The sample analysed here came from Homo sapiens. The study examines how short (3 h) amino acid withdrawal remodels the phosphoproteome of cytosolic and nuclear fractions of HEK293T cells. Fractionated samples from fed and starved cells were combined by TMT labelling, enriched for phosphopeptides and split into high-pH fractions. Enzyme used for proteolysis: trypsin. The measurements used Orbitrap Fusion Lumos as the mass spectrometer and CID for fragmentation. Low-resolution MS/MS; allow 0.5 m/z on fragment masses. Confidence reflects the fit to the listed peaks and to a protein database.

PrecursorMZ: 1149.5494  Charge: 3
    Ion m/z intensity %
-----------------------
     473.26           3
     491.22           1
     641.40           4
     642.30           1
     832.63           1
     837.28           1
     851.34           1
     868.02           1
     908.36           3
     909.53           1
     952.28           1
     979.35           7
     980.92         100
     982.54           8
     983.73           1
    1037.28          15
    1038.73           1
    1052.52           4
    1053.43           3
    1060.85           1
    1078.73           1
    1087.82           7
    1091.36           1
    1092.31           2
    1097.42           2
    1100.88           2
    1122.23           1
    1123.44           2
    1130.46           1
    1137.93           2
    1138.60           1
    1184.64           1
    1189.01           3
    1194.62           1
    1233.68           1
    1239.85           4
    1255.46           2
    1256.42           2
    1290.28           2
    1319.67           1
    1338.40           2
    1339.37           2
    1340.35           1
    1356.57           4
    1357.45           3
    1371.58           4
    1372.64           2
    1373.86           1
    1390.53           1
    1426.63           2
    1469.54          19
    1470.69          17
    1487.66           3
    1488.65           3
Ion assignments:
ion	m/z
y2 +PK(tmt)	473.26
y4 +PA	641.40
y8	1052.52
y18^2	980.92
y19^2 +L	1037.28
y20^2 +T	1087.82
b12-18	1255.46
b13-18	1356.57
b14-18	1469.54
b19-18^2	982.54
y4 isotope	642.30
y8 isotope	1053.43
b12-18 isotope	1256.42
b13-18 isotope	1357.45
b14-18 isotope	1470.69
Candidates:
* (ac)-S(ph)EAGEATTTTTTTLPQAPTEAAAAAPQDPAPK(tmt) | 50%
* (ac)-SEAGEAT(ph)TTTTTTLPQAPTEAAAAAPQDPAPK(tmt) | 25%
* (ac)-SEAGEATT(ph)TTTTTLPQAPTEAAAAAPQDPAPK(tmt) | 10%
Localization is not certain.
Observed mass: 3445.626 Da